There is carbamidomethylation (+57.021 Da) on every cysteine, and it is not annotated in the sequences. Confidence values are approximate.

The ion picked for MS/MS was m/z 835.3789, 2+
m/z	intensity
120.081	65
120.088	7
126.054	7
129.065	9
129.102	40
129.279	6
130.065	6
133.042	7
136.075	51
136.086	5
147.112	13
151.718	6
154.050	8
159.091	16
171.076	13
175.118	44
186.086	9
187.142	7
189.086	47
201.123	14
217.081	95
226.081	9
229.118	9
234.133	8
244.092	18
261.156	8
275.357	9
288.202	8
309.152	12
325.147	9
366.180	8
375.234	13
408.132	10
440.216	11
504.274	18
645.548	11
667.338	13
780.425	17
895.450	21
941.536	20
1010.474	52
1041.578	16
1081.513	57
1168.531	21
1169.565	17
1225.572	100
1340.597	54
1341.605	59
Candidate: SELDGSADDLYESIR
Assignment confidence: 99%
Lower-ranked matches: none in contention
Modifications: none
Molecular formula: C69H108N18O30
Intensity explained: 62%
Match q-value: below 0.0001
Protein match: RASA1 (MEDL_58062, A0A8S3UQZ3)
Location: 301-315
Protein's organism: Mytilus edulis
Neutral mass: 1668.743 Da
Residues the ladder does not order: S1-E2, G5-S6
Peak annotations: 1225.57: y11+, 217.08: b2+, 1341.61: y12+ 13C, 1081.51: y9+, 1340.60: y12+, 1010.47: y8+, 136.08: imm(Y), 189.09: a2+, 175.12: y1+, 895.45: y7+, 504.27: y4+, 780.43: y6+, 201.12: int SI, 375.23: y3+, 667.34: y5+, 229.12: int LD, 288.20: y2+

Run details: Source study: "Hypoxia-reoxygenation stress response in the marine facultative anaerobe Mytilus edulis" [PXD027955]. Source species: Mytilus edulis. Recorded for this sample: material: digestive gland mitochondria; extract: phosphoprotein enrichment; treatment: normoxic control. Enzymatic digestion was performed using trypsin. Spectra from Q Exactive.